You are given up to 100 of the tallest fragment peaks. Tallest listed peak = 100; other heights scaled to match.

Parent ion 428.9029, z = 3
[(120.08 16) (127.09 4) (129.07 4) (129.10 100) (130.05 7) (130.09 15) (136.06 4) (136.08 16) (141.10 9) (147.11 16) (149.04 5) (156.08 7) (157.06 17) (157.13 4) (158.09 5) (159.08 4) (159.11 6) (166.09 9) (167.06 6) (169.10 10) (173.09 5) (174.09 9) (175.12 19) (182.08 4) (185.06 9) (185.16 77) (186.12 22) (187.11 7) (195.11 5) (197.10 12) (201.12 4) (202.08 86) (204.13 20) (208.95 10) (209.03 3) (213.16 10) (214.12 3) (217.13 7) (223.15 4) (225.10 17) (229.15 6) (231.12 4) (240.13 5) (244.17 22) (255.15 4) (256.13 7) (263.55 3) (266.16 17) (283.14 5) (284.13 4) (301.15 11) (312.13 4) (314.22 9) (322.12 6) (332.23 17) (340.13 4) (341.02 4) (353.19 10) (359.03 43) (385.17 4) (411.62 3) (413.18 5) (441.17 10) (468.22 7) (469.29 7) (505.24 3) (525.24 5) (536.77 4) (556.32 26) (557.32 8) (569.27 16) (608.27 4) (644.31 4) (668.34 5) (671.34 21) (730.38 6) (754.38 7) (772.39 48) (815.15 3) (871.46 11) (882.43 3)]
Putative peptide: LVSNVTDSHKGK (confidence 0.95)
Monoisotopic mass: 1283.6834 Da; Precursor mass error: +2.7 ppm; Explained intensity: 47%; Order taken from the database: L1-V2, S3-N4
Marked peaks: 129.10 y1-H2O; 130.09 y1-NH3; 147.11 y1; 185.16 a2; 186.12 y2-H2O; 187.11 y2-NH3; 204.13 y2; 213.16 b2; 283.14 internal VSN-H2O; 301.15 internal VSN; 314.22 y3-H2O; 322.12 internal DSH-H2O; 332.23 y3; 340.13 internal DSH; 353.19 internal SHK; 441.17 internal TDSH; 468.22 internal DSHK; 469.29 y4; 536.77 y10++; 556.32 y5; 671.34 y6; 754.38 y7-H2O; 772.39 y7; 871.46 y8

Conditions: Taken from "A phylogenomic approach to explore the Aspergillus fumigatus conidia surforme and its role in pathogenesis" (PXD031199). Experimental condition: material: conidial surface peptides (trypsin shaving); medium: potato dextrose agar. The digesting enzyme was trypsin. Measurements were performed with Q Exactive HF as the instrument.